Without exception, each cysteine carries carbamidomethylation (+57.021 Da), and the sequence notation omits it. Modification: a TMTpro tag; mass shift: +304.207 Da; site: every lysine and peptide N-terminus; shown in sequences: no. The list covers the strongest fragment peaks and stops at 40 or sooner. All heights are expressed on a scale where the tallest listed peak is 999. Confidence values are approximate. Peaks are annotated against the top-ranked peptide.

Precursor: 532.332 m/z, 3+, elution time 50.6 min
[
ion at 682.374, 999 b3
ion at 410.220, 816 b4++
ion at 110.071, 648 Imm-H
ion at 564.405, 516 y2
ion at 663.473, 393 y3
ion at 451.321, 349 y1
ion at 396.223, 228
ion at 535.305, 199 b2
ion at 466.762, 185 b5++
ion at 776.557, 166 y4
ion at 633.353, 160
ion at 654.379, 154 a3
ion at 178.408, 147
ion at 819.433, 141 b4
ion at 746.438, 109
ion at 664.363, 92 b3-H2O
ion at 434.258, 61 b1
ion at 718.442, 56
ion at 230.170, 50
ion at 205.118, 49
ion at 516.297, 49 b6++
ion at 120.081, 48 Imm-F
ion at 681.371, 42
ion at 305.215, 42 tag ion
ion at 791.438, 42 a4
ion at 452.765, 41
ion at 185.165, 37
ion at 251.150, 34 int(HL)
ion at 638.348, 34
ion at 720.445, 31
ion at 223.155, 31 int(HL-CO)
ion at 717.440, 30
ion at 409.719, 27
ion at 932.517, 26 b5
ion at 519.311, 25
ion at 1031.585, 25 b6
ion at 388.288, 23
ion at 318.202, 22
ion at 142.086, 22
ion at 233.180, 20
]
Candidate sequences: {"ETFHLVLK": "confident"}
Modifications: only the fixed ones
Elemental formula: C63[13C]14H125N13[15N]4O18
Theoretical neutral mass: 1593.9740 Da
Matched intensity: 81%
Bonds covered: 7 of 7
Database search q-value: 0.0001
Order not fixed by the main ion series: none

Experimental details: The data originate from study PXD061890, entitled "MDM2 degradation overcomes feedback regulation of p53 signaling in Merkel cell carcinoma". This sample is of Homo sapiens origin. Proteolysis: trypsin. Instrument = Orbitrap Fusion Lumos; fragmentation = HCD.